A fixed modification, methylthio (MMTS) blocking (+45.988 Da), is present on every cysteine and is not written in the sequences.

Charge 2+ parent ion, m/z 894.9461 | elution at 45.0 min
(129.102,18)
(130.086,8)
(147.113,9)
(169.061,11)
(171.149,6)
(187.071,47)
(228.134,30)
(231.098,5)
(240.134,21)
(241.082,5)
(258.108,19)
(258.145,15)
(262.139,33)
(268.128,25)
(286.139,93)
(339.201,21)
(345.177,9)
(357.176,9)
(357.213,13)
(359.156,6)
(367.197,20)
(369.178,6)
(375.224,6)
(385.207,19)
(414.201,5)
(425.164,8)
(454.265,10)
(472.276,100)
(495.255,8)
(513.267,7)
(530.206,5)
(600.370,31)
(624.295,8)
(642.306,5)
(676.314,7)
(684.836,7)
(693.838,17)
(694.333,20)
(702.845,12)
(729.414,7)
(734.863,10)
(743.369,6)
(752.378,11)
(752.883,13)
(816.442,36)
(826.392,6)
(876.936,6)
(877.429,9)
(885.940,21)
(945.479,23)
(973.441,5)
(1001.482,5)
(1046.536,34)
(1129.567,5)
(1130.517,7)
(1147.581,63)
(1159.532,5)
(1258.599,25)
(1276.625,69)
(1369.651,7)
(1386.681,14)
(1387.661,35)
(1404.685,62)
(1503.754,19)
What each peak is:
y(1) +K	147.113
y(2) +D	262.139
y(3) +L	375.224
y(4) +P	472.276
y(5) +K	600.370
y(6) +E	729.414
y(7) +S	816.442
y(8) +E	945.479
y(9) +T	1046.536
y(10) +T	1147.581
y(11) +E	1276.625
y(12) +Q	1404.685
y(12)++	702.845
y(13) +V	1503.754
y(13)++	752.378
b(2) +EG	187.071
b(3) +V	286.139
b(4) +V	385.207
b(5) +Q	513.267
b(6) +E	642.306
b(9) +TTE	973.441
y(1)-H2O	129.102
y(1)-NH3	130.086
y(3)-H2O	357.213
y(4)-H2O	454.265
y(10)-H2O	1129.567
y(12)-H2O	1386.681
y(12)-NH3	1387.661
y(12)-H2O++	693.838
y(12)-NH3++	694.333
b(2)-H2O	169.061
b(3)-H2O	268.128
b(4)-H2O	367.197
b(5)-H2O	495.255
b(6)-H2O	624.295
b(8)-H2O	826.392
a(3)	258.145
precursor-H2O++	885.940
VQ internal	228.134
ET internal	231.098
QE internal	258.108
SEK internal	345.177
VQE internal	357.176
QET internal	359.156
y(13)++ isotope	752.883
Peptide call: EGVVQETTESEKPLDK
Match probability: 0.99
PTMs: none
Calculated monoisotopic mass: 1787.8789 Da
Precursor mass error: -0.7 ppm
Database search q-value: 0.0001
Measured neutral mass: 1787.878 Da
Residues the ladder does not order: E1-G2

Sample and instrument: Origin (species): Marchantia polymorpha. enzyme=trypsin. These are HCD spectra acquired on Orbitrap Exploris 480.